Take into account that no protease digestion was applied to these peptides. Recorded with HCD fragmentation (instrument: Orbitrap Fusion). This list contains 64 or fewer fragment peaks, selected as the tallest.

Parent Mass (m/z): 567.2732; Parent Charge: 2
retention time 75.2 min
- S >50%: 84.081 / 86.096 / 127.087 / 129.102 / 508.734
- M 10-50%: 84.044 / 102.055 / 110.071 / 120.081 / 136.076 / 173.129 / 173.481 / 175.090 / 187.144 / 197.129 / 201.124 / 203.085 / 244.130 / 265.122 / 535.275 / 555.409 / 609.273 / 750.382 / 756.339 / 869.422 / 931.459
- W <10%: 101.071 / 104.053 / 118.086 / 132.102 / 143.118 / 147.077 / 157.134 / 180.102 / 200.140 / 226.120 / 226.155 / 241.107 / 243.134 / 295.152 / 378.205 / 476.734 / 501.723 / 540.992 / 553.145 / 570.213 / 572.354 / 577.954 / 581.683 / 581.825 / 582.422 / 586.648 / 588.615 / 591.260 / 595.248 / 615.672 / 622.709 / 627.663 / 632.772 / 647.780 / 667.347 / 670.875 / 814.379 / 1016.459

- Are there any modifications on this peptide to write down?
  Yes. What should be reported: oxidation on M8.

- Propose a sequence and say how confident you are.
  AMDKYFLM[Oxidation]V
Est. probability: 99%
Alternative assignments: none

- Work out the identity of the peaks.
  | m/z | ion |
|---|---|
| 84.081 | K-NH3 immonium |
| 86.096 | L/I immonium |
| 104.053 | M immonium |
| 118.086 | y1 |
| 120.081 | F immonium |
| 136.076 | Y immonium |
| 175.090 | a2 |
| 201.124 | y2-CH4SO |
| 203.085 | b2 |
| 244.130 | int(DK) |
| 265.122 | y2 |
| 378.205 | y3 |
| 508.734 | b8^2 |
| 535.275 | p-CH4SO^2 |
| 591.260 | b5-H2O |
| 609.273 | b5 |
| 756.339 | b6 |
| 869.422 | b7 |
| 931.459 | y7 |
| 1016.459 | b8 |

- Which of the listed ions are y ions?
  y1, y2, y3 and y7.

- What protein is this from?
  1-phosphatidylinositol 3-phosphate 5-kinase (PIKFYVE, Q9Y2I7), residues 2079 to 2087.

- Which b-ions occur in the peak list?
  b2, b5, b6, b7 and b8.